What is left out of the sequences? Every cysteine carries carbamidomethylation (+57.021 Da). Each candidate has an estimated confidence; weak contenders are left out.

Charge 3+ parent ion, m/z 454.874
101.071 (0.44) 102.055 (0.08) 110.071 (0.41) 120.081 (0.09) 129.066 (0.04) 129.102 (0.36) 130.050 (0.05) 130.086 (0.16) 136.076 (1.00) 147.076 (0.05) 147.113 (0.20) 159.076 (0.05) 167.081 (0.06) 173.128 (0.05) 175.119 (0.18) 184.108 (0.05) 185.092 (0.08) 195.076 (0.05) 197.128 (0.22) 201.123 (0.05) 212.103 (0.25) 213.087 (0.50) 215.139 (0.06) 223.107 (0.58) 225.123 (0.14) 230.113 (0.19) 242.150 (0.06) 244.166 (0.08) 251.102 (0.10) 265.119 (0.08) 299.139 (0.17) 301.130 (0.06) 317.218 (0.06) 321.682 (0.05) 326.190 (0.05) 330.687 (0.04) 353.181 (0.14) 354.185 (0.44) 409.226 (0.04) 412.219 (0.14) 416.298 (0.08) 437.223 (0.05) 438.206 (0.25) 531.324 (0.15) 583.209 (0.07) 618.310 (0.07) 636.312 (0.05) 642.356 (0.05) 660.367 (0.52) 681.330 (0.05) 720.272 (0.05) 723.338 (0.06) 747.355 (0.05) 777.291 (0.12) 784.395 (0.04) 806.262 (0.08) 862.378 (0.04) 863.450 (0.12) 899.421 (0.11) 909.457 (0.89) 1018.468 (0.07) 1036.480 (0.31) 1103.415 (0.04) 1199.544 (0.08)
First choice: YYHDNTDHGLK (confidence 99%)
PTMs: none
Theoretical neutral mass: 1361.6000 Da
Intensity explained: 30%
Backbone bonds with an ion: 7 of 10
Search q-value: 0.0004
Observed mass: 1361.600 Da
Order taken from the database: N5-H8
Interpreted peaks:
m/z 147.11: y1 +K
m/z 317.22: y3 +GL
m/z 784.40: y7
m/z 899.42: y8 +D
m/z 1036.48: y9 +H
m/z 1199.54: y10 +Y
m/z 1103.42: b9
m/z 129.10: y1-H2O
m/z 130.09: y1-NH3
m/z 1018.47: y9-H2O
m/z 777.29: b6-NH3
m/z 299.14: a2
m/z 110.07: immonium H
m/z 136.08: immonium Y

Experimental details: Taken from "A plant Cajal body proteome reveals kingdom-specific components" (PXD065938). The origin of the sample is Nicotiana benthamiana. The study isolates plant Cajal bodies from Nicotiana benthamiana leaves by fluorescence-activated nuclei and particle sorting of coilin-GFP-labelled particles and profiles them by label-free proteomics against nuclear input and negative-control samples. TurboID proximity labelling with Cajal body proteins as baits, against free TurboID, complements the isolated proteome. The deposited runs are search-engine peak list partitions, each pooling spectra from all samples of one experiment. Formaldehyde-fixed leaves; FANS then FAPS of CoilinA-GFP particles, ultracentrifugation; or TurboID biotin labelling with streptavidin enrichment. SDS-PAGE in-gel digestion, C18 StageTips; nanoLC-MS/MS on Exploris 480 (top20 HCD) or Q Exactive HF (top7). Sample conditions: material: leaf nuclear fractions and isolated Cajal bodies; extract: fluorescence-activated sorted nuclei and particles, crosslink reversed; method: label-free, Orbitrap Exploris 480, top20 HCD; pooled peak list. Peptides were generated by digestion with trypsin. These are deconvoluted peaks, so an ion of higher charge, the precursor included, can appear at its 1+ m/z.